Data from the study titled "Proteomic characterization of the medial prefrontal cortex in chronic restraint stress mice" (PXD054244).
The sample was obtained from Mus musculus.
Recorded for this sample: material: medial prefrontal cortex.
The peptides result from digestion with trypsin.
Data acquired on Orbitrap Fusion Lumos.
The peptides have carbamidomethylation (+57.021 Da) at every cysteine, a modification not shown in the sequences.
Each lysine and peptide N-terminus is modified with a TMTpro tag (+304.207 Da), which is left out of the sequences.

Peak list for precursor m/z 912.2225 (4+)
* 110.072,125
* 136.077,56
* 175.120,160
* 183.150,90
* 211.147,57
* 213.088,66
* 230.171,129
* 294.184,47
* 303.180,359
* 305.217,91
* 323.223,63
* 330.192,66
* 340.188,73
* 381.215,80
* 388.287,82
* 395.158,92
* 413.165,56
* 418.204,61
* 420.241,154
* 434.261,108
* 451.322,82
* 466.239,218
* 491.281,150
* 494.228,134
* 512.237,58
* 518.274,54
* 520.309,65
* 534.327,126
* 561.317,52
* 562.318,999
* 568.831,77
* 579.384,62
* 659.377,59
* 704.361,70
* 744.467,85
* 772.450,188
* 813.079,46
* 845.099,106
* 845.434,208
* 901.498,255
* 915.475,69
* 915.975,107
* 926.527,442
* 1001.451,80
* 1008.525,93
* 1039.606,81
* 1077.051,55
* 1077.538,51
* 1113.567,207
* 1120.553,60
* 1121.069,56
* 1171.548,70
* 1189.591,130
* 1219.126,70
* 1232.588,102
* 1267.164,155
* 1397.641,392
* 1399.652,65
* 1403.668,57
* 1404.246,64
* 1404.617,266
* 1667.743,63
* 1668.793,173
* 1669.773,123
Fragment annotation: 110.07 (Imm-H) | 136.08 (Imm-Y) | 175.12 (y1) | 183.15 (PI-CO internal) | 211.15 (PI internal) | 213.09 (PD internal) | 294.18 (PPV internal) | 303.18 (y3) | 305.22 (whole tag) | 340.19 (PIE internal) | 381.22 (PPVS internal) | 418.20 (y4) | 434.26 (b1) | 491.28 (b2) | 518.27 (PPVSH internal) | 534.33 (a3) | 562.32 (b3) | 659.38 (b4) | 772.45 (b5) | 845.10 (y19+++) | 845.43 (y19+++ iso1) | 901.50 (b6) | 915.48 (y13++) | 915.98 (y13++ iso1) | 1001.45 (y8) | 1008.53 (y14++) | 1039.61 (PVSHWK internal) | 1077.05 (y15++) | 1113.57 (b8) | 1120.55 (y16++) | 1171.55 (y10) | 1267.16 (y19++) | 1397.64 (y12)
Interpretation: EGAPIEPDPPVSHWKPEAVQYYEDGAR (very high, 99%)
Mods: only the fixed ones
Elemental formula: C153[13C]14H247N37[15N]4O50
Error: +5.8 ppm
Explained intensity: 60%
Backbone bonds with an ion: 17 of 26
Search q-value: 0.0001
From protein: Serine/threonine-protein phosphatase PGAM5, mitochondrial (Pgam5, Q8BX10)
Neutral mass: 3644.861 Da
Stretches of unproven order: P7-D8, P9-V11, P16-E17, A18-V19, Q20-E23, G25-A26